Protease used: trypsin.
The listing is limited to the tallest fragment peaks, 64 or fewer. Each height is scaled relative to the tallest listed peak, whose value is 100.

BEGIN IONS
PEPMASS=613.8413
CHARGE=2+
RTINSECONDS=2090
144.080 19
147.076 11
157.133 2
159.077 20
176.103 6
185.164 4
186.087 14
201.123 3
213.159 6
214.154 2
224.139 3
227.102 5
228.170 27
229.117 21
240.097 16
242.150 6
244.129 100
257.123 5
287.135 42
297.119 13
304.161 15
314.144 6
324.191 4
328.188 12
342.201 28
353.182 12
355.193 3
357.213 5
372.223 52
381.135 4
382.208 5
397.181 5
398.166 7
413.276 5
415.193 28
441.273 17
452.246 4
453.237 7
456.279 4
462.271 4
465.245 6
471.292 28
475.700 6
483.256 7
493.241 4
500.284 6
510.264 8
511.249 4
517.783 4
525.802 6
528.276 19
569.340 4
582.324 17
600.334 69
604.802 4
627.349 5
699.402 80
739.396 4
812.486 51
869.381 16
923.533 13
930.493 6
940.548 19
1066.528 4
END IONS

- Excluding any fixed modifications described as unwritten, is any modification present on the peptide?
  No, there is none to report.

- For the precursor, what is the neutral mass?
  The m/z less the proton mass (1.00728), all multiplied by 2, is 1225.668 Da.

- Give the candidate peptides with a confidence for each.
  TGQQLVEVKPQ, confident, 99%

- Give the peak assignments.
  {"y1": 147.076, "b2": 159.077, "internal-LV-CO": 185.164, "internal-GQ": 186.087, "internal-VE-CO": 201.123, "internal-LV": 213.159, "internal-QL-CO": 214.154, "y2-NH3": 227.102, "internal-VK": 228.170, "internal-VE": 229.117, "internal-QL": 242.150, "y2": 244.129, "internal-QQ": 257.123, "b3": 287.135, "internal-GQQ": 314.144, "internal-LVE-H2O": 324.191, "internal-VEV": 328.188, "internal-LVE": 342.201, "y3-NH3": 355.193, "internal-EVK": 357.213, "y3": 372.223, "b4-H2O": 397.181, "b4-NH3": 398.166, "b4": 415.193, "internal-LVEV": 441.273, "internal-VEVK": 456.279, "y4": 471.292, "a5": 500.284, "b5-H2O": 510.264, "b5-NH3": 511.249, "y9-H2O^2": 525.802, "b5": 528.276, "y5-H2O": 582.324, "y5": 600.334, "b6": 627.349, "y6": 699.402, "y7": 812.486, "y8": 940.548}

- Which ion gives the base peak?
  m/z 244.129, ion y2, the last 2 residues (PQ), charge 1+.

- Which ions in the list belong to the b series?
  b2, b3, b4, b5 and b6.

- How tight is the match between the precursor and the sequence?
  The calculated m/z is 613.8406, so the error is +1.1 ppm.

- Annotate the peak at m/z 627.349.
  Ion: b6. m/z: 627.349. Corresponds to the first 6 residues (TGQQLV), charge 1+.